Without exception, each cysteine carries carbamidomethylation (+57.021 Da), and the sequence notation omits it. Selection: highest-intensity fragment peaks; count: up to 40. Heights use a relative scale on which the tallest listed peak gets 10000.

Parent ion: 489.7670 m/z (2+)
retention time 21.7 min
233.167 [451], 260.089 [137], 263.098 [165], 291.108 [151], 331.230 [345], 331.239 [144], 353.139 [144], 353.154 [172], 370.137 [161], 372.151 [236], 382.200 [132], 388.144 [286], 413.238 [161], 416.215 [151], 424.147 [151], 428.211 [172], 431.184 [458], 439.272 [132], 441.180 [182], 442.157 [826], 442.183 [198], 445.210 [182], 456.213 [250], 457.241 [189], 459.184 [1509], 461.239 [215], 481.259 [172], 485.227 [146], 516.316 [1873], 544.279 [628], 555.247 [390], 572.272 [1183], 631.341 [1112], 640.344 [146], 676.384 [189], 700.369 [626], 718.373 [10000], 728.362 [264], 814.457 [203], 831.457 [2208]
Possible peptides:
1) FLSDGQAIK [confident]
Elemental formula: C44H71N11O14
Precursor error: +1.3 ppm
Share of listed intensity explained: 66%
From protein: Glycine--tRNA ligase beta subunit (glyS, Q57EW1)
Location: 194-202
Measured neutral mass: 977.519 Da
Order taken from the database: G5-Q6, A7-K9
Identified fragments: y3 331.230; y5 516.316; y6 631.341; y7 718.373; y8 831.457; y7-H2O 700.369; b4-H2O 445.210; a2 233.167; internal SDG 260.089; internal DGQA 372.151; internal SDGQ 388.144

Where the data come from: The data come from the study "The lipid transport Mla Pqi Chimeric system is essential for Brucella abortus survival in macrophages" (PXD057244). This one is from Brucella abortus. The sample: material: cell lysate; extract: Strep-tag affinity pull-down of MpcA (MagStrep XT beads). Digest: trypsin. The peptides were measured on timsTOF Pro.